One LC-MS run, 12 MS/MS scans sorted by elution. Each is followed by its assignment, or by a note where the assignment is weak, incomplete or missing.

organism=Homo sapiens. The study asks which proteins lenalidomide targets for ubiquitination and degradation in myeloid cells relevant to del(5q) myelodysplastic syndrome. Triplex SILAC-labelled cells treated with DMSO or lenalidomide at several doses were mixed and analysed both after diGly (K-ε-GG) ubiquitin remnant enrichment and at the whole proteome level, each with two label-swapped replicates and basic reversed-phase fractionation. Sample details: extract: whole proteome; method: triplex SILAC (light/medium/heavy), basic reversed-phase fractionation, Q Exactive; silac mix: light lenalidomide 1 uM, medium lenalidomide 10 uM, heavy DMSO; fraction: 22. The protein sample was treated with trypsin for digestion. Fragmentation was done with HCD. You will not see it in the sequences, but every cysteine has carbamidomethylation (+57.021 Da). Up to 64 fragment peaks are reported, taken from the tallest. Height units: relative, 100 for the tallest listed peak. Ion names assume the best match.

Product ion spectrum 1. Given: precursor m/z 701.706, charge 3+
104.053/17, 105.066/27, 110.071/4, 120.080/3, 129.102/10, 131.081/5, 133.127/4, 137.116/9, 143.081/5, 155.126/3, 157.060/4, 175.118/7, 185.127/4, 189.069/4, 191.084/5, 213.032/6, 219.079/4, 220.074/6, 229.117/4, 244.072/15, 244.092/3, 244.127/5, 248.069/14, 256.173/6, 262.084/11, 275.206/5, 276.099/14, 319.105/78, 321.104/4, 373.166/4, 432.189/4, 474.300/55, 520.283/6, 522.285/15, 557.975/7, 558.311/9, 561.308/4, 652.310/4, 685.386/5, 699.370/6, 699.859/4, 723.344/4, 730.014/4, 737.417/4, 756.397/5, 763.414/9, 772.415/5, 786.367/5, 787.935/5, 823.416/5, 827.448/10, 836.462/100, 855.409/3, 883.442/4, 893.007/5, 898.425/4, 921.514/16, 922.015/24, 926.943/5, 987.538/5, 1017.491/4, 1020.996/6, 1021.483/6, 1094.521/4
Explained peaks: [(275.206, "y2 +KK"), (737.417, "y12^2"), (787.935, "y13^2 +T"), (836.462, "y14^2 +P"), (893.007, "y15^2 +L"), (921.514, "y16^2 +G"), (262.084, "b2 +[Carbamyl]-SM"), (319.105, "b3 +G"), (432.189, "b4 +L"), (129.102, "y1-H2O"), (685.386, "y11-NH3^2"), (244.072, "b2-H2O"), (189.069, "int MG"), (104.053, "Imm-M"), (922.015, "y16^2+i")]
Call: [Carbamyl]-SMGLPTSDEQKKQEILKK
Match confidence: 90%
Organism: Homo sapiens; Neutral mass: 2102.096 Da

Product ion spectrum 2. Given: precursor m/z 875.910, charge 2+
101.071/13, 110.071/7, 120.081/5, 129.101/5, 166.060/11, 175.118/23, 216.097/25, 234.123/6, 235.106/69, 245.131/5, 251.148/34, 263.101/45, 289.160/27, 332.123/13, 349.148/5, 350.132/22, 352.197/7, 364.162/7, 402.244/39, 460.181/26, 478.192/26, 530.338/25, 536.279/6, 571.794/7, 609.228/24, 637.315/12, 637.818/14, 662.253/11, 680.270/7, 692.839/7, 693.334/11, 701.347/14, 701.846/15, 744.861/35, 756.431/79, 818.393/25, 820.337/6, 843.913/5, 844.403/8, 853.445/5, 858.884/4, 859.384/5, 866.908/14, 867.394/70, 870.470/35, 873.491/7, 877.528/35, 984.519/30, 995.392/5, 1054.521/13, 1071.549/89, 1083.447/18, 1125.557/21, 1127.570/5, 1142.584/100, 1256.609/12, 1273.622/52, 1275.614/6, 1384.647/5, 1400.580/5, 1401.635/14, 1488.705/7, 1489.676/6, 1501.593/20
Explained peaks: [(175.118, "y1 +R"), (289.160, "y2 +N"), (402.244, "y3 +L"), (530.338, "y4 +K"), (756.431, "y6 +PE"), (870.470, "y7 +N"), (984.519, "y8 +N"), (1071.549, "y9 +S"), (536.279, "y9^2"), (1142.584, "y10 +A"), (571.794, "y10^2"), (1273.622, "y11 +M"), (637.315, "y11^2"), (701.347, "y12^2 +Q"), (1488.705, "y13 +S"), (744.861, "y13^2"), (818.393, "y14^2 +F"), (263.101, "b2 +DF"), (350.132, "b3 +S"), (478.192, "b4 +Q"), (609.228, "b5 +M"), (680.270, "b6 +A"), (995.392, "b9 +SNN"), (853.445, "y7-NH3"), (1054.521, "y9-NH3"), (1125.557, "y10-NH3"), (1256.609, "y11-NH3"), (1384.647, "y12-NH3"), (692.839, "y12-NH3^2"), (332.123, "b3-H2O"), (460.181, "b4-H2O"), (662.253, "b6-H2O"), (235.106, "a2"), (866.908, "precursor-H2O^2"), (867.394, "precursor-NH3^2"), (216.097, "int SQ"), (101.071, "Imm-Q"), (120.081, "Imm-F"), (637.818, "y11^2+i"), (701.846, "y12^2+i")]
Call: DFSQMASNNPEKLNR
Match confidence: 99%
Organism: Homo sapiens; Neutral mass: 1749.805 Da

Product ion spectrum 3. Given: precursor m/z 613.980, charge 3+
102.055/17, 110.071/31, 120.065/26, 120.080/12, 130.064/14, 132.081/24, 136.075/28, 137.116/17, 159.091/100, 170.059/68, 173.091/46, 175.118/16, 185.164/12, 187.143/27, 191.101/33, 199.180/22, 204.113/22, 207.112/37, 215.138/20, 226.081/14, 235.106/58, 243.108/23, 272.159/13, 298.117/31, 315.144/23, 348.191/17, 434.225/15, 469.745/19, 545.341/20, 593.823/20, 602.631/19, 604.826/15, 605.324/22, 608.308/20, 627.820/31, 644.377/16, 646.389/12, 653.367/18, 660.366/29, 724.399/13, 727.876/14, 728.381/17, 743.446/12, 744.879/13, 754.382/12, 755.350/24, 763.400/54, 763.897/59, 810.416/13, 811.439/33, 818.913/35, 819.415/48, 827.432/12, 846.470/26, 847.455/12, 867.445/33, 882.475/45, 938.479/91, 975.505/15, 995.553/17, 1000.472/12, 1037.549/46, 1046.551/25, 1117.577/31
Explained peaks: [(175.118, "y1 +R"), (545.341, "y4 +EKL"), (660.366, "y5 +D"), (846.470, "y7 +SV"), (975.505, "y8 +E"), (1046.551, "y9 +A"), (1117.577, "y10 +A"), (627.820, "y11^2 +H"), (727.876, "y13^2 +TV"), (763.400, "y14^2 +A"), (827.432, "y15^2 +Q"), (315.144, "b2 +WQ"), (754.382, "y14-H2O^2"), (818.913, "y15-NH3^2"), (298.117, "b2-NH3"), (608.308, "precursor-NH3^3"), (272.159, "int ATV"), (102.055, "Imm-E"), (110.071, "Imm-H"), (159.091, "Imm-W"), (728.381, "y13^2+i"), (763.897, "y14^2+i"), (819.415, "y15-NH3^2+i")]
Call: WQATVHAAESVDEKLR
Match confidence: 99%
Organism: Homo sapiens; Neutral mass: 1838.918 Da

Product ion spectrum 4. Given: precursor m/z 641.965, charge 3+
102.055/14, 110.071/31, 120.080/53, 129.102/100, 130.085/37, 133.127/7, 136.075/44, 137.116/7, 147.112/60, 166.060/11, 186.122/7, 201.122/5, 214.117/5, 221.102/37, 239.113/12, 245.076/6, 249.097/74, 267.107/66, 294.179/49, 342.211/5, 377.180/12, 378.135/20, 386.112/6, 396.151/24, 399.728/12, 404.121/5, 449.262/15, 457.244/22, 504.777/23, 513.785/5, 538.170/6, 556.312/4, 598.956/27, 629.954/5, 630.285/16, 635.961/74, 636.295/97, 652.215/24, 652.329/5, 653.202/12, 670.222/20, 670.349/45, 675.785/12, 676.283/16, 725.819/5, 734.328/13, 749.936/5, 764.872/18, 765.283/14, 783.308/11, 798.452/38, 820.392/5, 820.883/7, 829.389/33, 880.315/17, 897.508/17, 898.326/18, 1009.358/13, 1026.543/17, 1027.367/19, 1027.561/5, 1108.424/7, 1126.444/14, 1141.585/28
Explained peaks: [(147.112, "y1 +K"), (294.179, "y2 +F"), (457.244, "y3 +Y"), (556.312, "y4 +V"), (670.349, "y5 +N"), (798.452, "y6 +K"), (399.728, "y6^2"), (897.508, "y7 +V"), (449.262, "y7^2"), (1026.543, "y8 +E"), (513.785, "y8^2"), (1141.585, "y9 +D"), (764.872, "y12^2 +CNI"), (829.389, "y13^2 +E"), (598.956, "y14^3 +H"), (267.107, "b2 +EH"), (396.151, "b3 +E"), (670.222, "b5 +CN"), (783.308, "b6 +I"), (898.326, "b7 +D"), (1027.367, "b8 +E"), (1126.444, "b9 +V"), (734.328, "b12^2 +KNV"), (129.102, "y1-H2O"), (130.085, "y1-NH3"), (504.777, "y8-H2O^2"), (820.392, "y13-H2O^2"), (820.883, "y13-NH3^2"), (249.097, "b2-H2O"), (378.135, "b3-H2O"), (538.170, "b4-H2O"), (652.215, "b5-H2O"), (653.202, "b5-NH3"), (765.283, "b6-H2O"), (880.315, "b7-H2O"), (1009.358, "b8-H2O"), (1108.424, "b9-H2O"), (675.785, "b11-H2O^2"), (676.283, "b11-NH3^2"), (725.819, "b12-NH3^2"), (102.055, "a1"), (239.113, "a2"), (635.961, "precursor-H2O^3"), (636.295, "precursor-NH3^3"), (186.122, "int NV-CO"), (214.117, "int NV"), (245.076, "int DE"), (342.211, "int VKN"), (377.180, "int NVY"), (386.112, "int ECN-H2O"), (404.121, "int ECN"), (110.071, "Imm-H"), (120.080, "Imm-F"), (136.075, "Imm-Y")]
Call: EHECNIDEVKNVYFK
Match confidence: 99%
Organism: Homo sapiens; Neutral mass: 1922.873 Da

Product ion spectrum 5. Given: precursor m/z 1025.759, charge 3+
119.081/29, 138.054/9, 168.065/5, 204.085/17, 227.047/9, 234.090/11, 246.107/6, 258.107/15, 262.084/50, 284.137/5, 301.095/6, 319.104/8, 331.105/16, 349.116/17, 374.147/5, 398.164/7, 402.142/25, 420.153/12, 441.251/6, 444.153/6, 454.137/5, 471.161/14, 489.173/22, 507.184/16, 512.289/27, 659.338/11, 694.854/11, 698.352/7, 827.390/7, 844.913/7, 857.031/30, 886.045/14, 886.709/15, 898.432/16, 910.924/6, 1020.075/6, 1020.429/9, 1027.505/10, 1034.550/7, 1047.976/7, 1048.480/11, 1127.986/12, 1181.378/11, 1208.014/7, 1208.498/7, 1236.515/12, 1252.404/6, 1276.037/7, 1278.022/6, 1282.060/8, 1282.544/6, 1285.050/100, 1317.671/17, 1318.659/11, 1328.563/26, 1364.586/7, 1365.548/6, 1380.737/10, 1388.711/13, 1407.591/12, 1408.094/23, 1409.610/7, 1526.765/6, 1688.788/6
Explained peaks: [(1317.671, "y13"), (659.338, "y13^2"), (1388.711, "y14 +A"), (694.854, "y14^2"), (1688.788, "y17 +GQD"), (844.913, "y17^2"), (1047.976, "y21^2"), (1127.986, "y22^2 +C"), (1208.014, "y23^2 +C"), (1236.515, "y24^2 +G"), (1285.050, "y25^2 +P"), (1328.563, "y26^2 +S"), (1407.591, "y28^2 +SA"), (262.084, "b2 +TC"), (349.116, "b3 +S"), (420.153, "b4 +A"), (507.184, "b5 +S"), (1276.037, "y25-H2O^2"), (331.105, "b3-H2O"), (402.142, "b4-H2O"), (489.173, "b5-H2O"), (234.090, "a2"), (1020.075, "precursor-NH3^3"), (1048.480, "y21^2+i"), (1408.094, "y28^2+i")]
Call: TCSASPGCCGSMMGQDAPW[Oxidation]KAEADAGGTAK
Match confidence: 70%
Could also be: TCSASPGCCGSMMGQDAP[Oxidation]WKAEADAGGTAK 10%; TCSASPGCCGSMM[Oxidation]GQDAPWKAEADAGGTAK 5%; TCSASPGCCGSM[Oxidation]MGQDAPWKAEADAGGTAK 5%
These differ only in where the modification sits.
Organism: Homo sapiens; Neutral mass: 3074.255 Da

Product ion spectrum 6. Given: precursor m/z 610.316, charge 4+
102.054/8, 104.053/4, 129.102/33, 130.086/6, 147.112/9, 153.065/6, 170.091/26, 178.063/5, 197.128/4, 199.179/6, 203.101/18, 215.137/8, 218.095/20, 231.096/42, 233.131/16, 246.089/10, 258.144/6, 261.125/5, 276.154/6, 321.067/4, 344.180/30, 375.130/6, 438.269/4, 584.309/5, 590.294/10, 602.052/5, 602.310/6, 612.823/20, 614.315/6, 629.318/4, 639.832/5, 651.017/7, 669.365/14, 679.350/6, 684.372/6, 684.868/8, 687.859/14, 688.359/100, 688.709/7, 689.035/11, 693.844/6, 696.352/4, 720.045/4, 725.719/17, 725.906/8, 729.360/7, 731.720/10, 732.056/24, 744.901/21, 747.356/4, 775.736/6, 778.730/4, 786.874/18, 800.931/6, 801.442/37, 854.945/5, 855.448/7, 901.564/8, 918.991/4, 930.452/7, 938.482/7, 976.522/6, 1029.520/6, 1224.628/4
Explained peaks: [(147.112, "y1 +K"), (438.269, "y3 +YK"), (696.352, "y5 +EE"), (938.482, "y7 +EI"), (584.309, "y9^2 +TK"), (1224.628, "y10 +G"), (612.823, "y10^2"), (669.365, "y11^2 +L"), (725.906, "y12^2 +L"), (854.945, "y14^2 +EE"), (918.991, "y15^2 +K"), (651.017, "y16^3 +N"), (688.709, "y17^3 +I"), (731.720, "y18^3 +E"), (246.089, "b2 +NM"), (375.130, "b3 +E"), (129.102, "y1-H2O"), (130.086, "y1-NH3"), (218.095, "a2"), (102.054, "Imm-E"), (104.053, "Imm-M"), (732.056, "y18^3+i"), (855.448, "y14^2+i")]
Call: NMEINKEELLGTKEIEEYKK
Match confidence: 99%
Organism: Homo sapiens; Neutral mass: 2437.235 Da

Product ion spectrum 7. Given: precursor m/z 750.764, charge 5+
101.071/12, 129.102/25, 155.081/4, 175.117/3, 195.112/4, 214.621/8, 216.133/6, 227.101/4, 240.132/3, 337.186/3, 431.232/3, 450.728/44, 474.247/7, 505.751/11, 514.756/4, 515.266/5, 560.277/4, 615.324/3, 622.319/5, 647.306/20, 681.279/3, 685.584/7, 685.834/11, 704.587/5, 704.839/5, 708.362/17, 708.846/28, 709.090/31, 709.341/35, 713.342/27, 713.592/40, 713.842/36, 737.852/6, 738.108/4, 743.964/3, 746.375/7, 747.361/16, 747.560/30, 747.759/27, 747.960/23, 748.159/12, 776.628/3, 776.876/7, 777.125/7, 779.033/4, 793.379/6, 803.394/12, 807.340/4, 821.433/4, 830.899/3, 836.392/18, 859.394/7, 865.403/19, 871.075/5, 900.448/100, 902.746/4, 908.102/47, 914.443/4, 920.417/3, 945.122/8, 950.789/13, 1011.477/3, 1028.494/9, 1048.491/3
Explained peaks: [(175.117, "y1 +R"), (431.232, "y3 +QQ"), (560.277, "y4 +E"), (647.306, "y5 +S"), (746.375, "y6 +V"), (803.394, "y7 +G"), (900.448, "y8 +P"), (450.728, "y8^2"), (1028.494, "y9 +Q"), (514.756, "y9^2"), (622.319, "y11^2 +SK"), (779.033, "y20^3"), (214.621, "b3^2 +RRD"), (515.266, "b9^2"), (615.324, "b11^2 +SL"), (708.362, "b13^2 +AD"), (793.379, "b21^3"), (836.392, "b22^3 +E"), (865.403, "b23^3 +S"), (908.102, "b24^3 +K"), (950.789, "b25^3 +Q"), (1011.477, "y9-NH3"), (505.751, "y9-H2O^2"), (747.361, "precursor-NH3^5"), (155.081, "int PG"), (216.133, "int SK"), (101.071, "Imm-Q"), (747.560, "precursor-NH3^5+i"), (747.759, "precursor-NH3^5+2i"), (747.960, "precursor-NH3^5+3i")]
Call: RRDISSSLNSLADSNAREFEEESKQPGVSEQQR
Match confidence: 90%
Organism: Homo sapiens; Neutral mass: 3748.784 Da

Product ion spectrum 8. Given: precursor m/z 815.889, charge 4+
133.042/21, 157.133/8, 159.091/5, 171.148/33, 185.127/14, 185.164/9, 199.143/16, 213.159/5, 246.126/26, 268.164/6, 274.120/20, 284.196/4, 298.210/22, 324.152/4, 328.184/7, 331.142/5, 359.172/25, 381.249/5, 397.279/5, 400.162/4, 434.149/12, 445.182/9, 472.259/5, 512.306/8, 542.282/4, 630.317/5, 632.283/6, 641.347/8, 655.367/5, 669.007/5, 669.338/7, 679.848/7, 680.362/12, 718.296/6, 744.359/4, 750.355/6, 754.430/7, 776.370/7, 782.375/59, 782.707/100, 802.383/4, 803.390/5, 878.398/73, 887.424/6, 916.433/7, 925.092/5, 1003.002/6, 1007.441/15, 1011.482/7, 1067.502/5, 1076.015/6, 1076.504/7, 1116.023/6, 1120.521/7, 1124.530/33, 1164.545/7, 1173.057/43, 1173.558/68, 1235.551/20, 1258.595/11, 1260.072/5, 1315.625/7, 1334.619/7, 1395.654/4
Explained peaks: [(680.362, "y5"), (887.424, "y13^2"), (1011.482, "y15^2 +TF"), (1076.015, "y16^2 +E"), (1124.530, "y17^2 +P"), (1173.057, "y18^2 +P"), (782.375, "y18^3"), (1258.595, "y20^2 +GN"), (199.143, "b2 +VV"), (359.172, "b3 +C"), (472.259, "b4 +I"), (632.283, "b5 +C"), (802.383, "b7 +LG"), (916.433, "b8 +N"), (1067.502, "y16-NH3^2"), (1116.023, "y17-NH3^2"), (1164.545, "y18-NH3^2"), (171.148, "a2"), (324.152, "int PPE"), (331.142, "int CLG"), (434.149, "int CIC"), (445.182, "int CLGN"), (133.042, "Imm-C(cam)"), (159.091, "Imm-W"), (782.707, "y18^3+i"), (1173.558, "y18^2+i")]
Call: VVCICLGNPPETFTWEYRDKDKNYQK
Match confidence: 90%
Organism: Homo sapiens; Neutral mass: 3259.527 Da

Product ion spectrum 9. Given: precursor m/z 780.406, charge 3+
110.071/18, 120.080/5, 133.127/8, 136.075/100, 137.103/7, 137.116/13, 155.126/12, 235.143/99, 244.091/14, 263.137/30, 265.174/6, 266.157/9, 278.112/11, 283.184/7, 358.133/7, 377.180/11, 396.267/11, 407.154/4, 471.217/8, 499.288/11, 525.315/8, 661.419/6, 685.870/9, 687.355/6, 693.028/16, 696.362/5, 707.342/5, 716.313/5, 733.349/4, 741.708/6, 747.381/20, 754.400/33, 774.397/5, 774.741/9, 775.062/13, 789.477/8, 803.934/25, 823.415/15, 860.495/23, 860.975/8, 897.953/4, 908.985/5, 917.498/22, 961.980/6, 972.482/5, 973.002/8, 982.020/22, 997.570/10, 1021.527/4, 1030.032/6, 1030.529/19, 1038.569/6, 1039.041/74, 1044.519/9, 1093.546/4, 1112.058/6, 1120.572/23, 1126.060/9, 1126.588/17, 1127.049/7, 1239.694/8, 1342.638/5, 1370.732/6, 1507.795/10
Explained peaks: [(1370.732, "y11"), (685.870, "y11^2"), (1507.795, "y12 +H"), (754.400, "y12^2"), (803.934, "y13^2 +V"), (917.498, "y15^2 +NL"), (982.020, "y16^2 +E"), (1039.041, "y17^2 +N"), (693.028, "y17^3"), (1120.572, "y18^2 +Y"), (747.381, "y18^3"), (263.137, "b2 +VY"), (377.180, "b3 +N"), (733.349, "b6 +ENL"), (499.288, "y4-H2O"), (908.985, "y15-NH3^2"), (973.002, "y16-H2O^2"), (1030.032, "y17-H2O^2"), (1030.529, "y17-NH3^2"), (1112.058, "y18-NH3^2"), (235.143, "a2"), (774.397, "precursor-H2O^3"), (774.741, "precursor-NH3^3"), (110.071, "Imm-H"), (136.075, "Imm-Y")]
Call: VYNENLVHM[Oxidation]IEHAQKELQK
Match confidence: 55%
Could also be: VYNENLVHMIEH[Oxidation]AQKELQK 35%
These differ only in where the modification sits.
Organism: Homo sapiens; Neutral mass: 2338.196 Da

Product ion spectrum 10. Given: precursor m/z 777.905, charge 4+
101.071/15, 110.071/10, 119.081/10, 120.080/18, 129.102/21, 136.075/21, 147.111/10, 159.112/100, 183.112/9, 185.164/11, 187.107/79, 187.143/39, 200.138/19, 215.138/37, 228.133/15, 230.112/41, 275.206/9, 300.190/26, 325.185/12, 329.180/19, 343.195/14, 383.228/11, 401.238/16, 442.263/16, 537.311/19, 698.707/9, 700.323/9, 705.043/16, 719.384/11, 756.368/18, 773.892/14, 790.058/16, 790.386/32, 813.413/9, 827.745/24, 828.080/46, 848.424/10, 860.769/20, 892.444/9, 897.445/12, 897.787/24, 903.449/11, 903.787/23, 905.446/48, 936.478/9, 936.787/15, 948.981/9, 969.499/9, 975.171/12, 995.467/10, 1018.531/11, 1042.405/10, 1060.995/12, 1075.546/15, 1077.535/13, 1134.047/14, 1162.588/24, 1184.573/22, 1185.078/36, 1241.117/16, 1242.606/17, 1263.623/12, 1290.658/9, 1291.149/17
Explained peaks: [(147.111, "y1 +K"), (275.206, "y2 +K"), (719.384, "y6"), (848.424, "y7 +E"), (905.446, "y8 +G"), (1018.531, "y9 +L"), (1075.546, "y10 +G"), (1162.588, "y11 +S"), (1263.623, "y12 +T"), (948.981, "y17^2"), (1134.047, "y20^2 +NQQ"), (756.368, "y20^3"), (1184.573, "y21^2 +T"), (790.058, "y21^3"), (1241.117, "y22^2 +L"), (827.745, "y22^3"), (1290.658, "y23^2 +V"), (860.769, "y23^3"), (903.449, "y24^3 +Q"), (187.107, "b2 +SV"), (300.190, "b3 +L"), (401.238, "b4 +T"), (129.102, "y1-H2O"), (383.228, "b4-H2O"), (159.112, "a2"), (187.143, "int LT-CO"), (200.138, "int QV-CO"), (215.138, "int LT"), (228.133, "int QV"), (230.112, "int TQ"), (325.185, "int LTQ-H2O"), (329.180, "int TQV"), (343.195, "int LTQ"), (442.263, "int VLTQ"), (101.071, "Imm-Q"), (136.075, "Imm-Y"), (790.386, "y21^3+i"), (828.080, "y22^3+i"), (903.787, "y24^3+i"), (1185.078, "y21^2+i"), (1291.149, "y23^2+i")]
Call: SVLTQVLTNQQNYKDLTSGLGENACVKK
Match confidence: 99%
Organism: Homo sapiens; Neutral mass: 3107.591 Da

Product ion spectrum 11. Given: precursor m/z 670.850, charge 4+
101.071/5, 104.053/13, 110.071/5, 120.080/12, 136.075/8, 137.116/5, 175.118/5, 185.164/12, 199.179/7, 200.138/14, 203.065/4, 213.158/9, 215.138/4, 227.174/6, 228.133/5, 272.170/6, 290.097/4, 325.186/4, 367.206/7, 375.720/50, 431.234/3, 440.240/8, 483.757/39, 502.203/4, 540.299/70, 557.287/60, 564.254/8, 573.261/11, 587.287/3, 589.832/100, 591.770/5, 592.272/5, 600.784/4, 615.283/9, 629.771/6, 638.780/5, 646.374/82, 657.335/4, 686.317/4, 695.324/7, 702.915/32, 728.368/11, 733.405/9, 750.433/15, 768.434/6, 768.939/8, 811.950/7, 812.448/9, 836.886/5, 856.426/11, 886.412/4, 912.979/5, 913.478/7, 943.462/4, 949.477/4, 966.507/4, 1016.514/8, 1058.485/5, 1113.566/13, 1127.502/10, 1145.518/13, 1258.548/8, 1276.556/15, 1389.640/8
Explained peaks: [(175.118, "y1 +R"), (272.170, "y2 +P"), (750.433, "y7"), (375.720, "y7^2"), (440.240, "y8^2 +E"), (966.507, "y9 +S"), (483.757, "y9^2"), (540.299, "y10^2 +L"), (589.832, "y11^2 +V"), (646.374, "y12^2 +L"), (702.915, "y13^2 +L"), (768.434, "y14^2 +M"), (811.950, "y15^2 +S"), (912.979, "y17^2 +SD"), (502.203, "b5"), (615.283, "b6 +L"), (728.368, "b7 +L"), (856.426, "b8 +Q"), (943.462, "b9 +S"), (1058.485, "b10 +D"), (1145.518, "b11 +S"), (573.261, "b11^2"), (1276.556, "b12 +M"), (638.780, "b12^2"), (1389.640, "b13 +L"), (695.324, "b13^2"), (733.405, "y7-NH3"), (367.206, "y7-NH3^2"), (431.234, "y8-H2O^2"), (949.477, "y9-NH3"), (1127.502, "b11-H2O"), (564.254, "b11-H2O^2"), (1258.548, "b12-H2O"), (629.771, "b12-H2O^2"), (686.317, "b13-H2O^2"), (587.287, "a6"), (185.164, "int LV-CO"), (199.179, "int LL-CO"), (203.065, "int SD"), (213.158, "int LV"), (227.174, "int LL"), (290.097, "int SDS"), (101.071, "Imm-Q"), (104.053, "Imm-M"), (110.071, "Imm-H"), (136.075, "Imm-Y"), (768.939, "y14^2+i"), (812.448, "y15^2+i"), (913.478, "y17^2+i")]
Call: GSGYHLLQSDSMLLVLSEPGPARPR
Match confidence: 99%
Organism: Homo sapiens; Neutral mass: 2679.371 Da

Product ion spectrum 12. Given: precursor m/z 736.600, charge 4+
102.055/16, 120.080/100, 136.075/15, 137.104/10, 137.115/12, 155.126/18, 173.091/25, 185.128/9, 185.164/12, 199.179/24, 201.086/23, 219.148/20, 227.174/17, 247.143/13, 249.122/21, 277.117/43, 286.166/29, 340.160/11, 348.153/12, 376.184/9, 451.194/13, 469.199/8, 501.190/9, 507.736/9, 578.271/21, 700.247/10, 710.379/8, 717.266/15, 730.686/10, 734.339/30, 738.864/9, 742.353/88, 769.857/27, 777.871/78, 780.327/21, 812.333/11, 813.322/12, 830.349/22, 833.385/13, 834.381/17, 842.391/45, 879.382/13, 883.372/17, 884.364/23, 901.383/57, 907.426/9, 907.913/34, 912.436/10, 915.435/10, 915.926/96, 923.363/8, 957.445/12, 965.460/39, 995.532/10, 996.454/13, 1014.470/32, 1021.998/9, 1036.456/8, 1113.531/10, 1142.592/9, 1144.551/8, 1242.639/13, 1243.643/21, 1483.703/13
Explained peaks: [(742.353, "y12^2"), (777.871, "y13^2 +A"), (842.391, "y14^2 +E"), (915.926, "y15^2 +F"), (965.460, "y16^2 +V"), (1021.998, "y17^2 +L"), (201.086, "b2 +AE"), (501.190, "b5 +DNA"), (717.266, "b7 +DT"), (830.349, "b8 +L"), (901.383, "b9 +A"), (1014.470, "b10 +L"), (1113.531, "b11 +V"), (277.117, "y2-NH3"), (833.385, "y14-H2O^2"), (700.247, "b7-NH3"), (812.333, "b8-H2O"), (813.322, "b8-NH3"), (883.372, "b9-H2O"), (884.364, "b9-NH3"), (996.454, "b10-H2O"), (173.091, "a2"), (185.128, "int LA"), (219.148, "int VF-CO"), (247.143, "int VF"), (340.160, "int PNQ"), (348.153, "int FEA"), (376.184, "int VFE"), (102.055, "Imm-E"), (120.080, "Imm-F"), (136.075, "Imm-Y")]
Call: AEDNADTLALVFEAPNQEKVSDYEM[Oxidation]K
Match confidence: 90%
Organism: Homo sapiens; Neutral mass: 2942.371 Da